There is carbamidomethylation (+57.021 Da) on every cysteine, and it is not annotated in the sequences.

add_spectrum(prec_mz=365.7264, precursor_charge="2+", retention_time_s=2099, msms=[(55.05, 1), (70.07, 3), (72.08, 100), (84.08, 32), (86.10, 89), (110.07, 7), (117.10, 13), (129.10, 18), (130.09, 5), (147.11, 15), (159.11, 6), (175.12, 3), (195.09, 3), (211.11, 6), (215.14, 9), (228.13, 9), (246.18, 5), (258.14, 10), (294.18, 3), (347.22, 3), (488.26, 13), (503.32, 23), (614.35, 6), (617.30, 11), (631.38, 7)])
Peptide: VQSVAVK [0.70]; alternatively VQGVTVK [0.05]; alternatively anything else [0.25]
The fragments do not clearly separate these candidates.
Measured neutral mass: 729.438 Da
Assignments, assuming the first:
  72.08 V immonium
  84.08 K-NH3 immonium
  129.10 y1-H2O
  130.09 y1-NH3
  147.11 y1
  211.11 b2-NH3
  228.13 b2
  246.18 y2
  258.14 SVA internal
  503.32 y5
  614.35 y6-NH3
  631.38 y6

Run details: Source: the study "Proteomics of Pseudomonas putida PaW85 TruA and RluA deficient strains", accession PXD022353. Biological source: Pseudomonas putida KT2440. Sample details: strain: PaW85 (KT2440 isogenic); material: whole cells; genotype: wild type; medium: M9 glucose + casamino acids; time: mid-log phase. Proteolytic enzyme: trypsin. MS used: LTQ Orbitrap XL.